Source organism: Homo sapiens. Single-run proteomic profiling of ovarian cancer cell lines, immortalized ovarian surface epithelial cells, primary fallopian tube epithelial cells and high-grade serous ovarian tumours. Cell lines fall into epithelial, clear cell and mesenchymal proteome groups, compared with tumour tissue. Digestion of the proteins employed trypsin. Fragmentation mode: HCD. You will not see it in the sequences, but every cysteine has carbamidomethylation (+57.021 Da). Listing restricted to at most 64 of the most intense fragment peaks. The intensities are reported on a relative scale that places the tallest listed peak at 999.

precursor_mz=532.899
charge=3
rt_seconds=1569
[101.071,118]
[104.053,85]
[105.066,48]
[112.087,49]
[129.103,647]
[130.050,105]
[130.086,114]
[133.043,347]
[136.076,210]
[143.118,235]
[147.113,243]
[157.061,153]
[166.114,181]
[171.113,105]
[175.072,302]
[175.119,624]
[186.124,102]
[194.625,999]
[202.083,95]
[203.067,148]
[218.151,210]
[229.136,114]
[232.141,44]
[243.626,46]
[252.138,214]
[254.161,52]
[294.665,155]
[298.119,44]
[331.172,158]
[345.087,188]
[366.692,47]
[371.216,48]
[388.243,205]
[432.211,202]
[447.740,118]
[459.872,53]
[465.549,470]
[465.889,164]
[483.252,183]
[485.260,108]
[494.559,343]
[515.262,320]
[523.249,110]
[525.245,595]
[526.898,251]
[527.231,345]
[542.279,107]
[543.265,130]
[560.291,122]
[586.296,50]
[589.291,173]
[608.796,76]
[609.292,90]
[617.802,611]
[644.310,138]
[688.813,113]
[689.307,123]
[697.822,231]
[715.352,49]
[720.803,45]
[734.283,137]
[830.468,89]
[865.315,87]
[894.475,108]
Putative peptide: DSCGKGEMATGN(deam)GRR
Match probability: 99%
PTMs: deamidation on N12
Elemental formula: C59H101N23O25S2
Theoretical neutral mass: 1595.6780 Da
Share of listed intensity explained: 67%
Backbone bonds with an ion: 13 of 14
Source protein: Prefoldin subunit 3 (VBP1, P61758)
Taxon: Homo sapiens
Order not shown by the fragments: G6-E7
Identified fragments: y1 175.119; y2^2+ 166.114; y3 388.243; y3^2+ 194.625; y4^2+ 252.138; y5 560.291; y6^2+ 331.172; y7^2+ 366.692; y8^2+ 432.211; y10^2+ 525.245; y11^2+ 589.291; y12^2+ 617.802; y13^2+ 697.822; y13^3+ 465.549; y14^3+ 494.559; b2 203.067; b7 734.283; b8 865.315; y3-NH3 371.216; y4-H2O 485.260; y4-NH3^2+ 243.626; y5-NH3 543.265; y6-NH3 644.310; y7-NH3 715.352; y12-H2O^2+ 608.796; y12-NH3^2+ 609.292; y13-H2O^2+ 688.813; y13-NH3^2+ 689.307; b3-H2O 345.087; a2 175.072; parent-H2O^3+ 526.898; parent-NH3^3+ 527.231; internal GK 186.124; M immonium 104.053; R-NH3 immonium 112.087; C(cam) immonium 133.043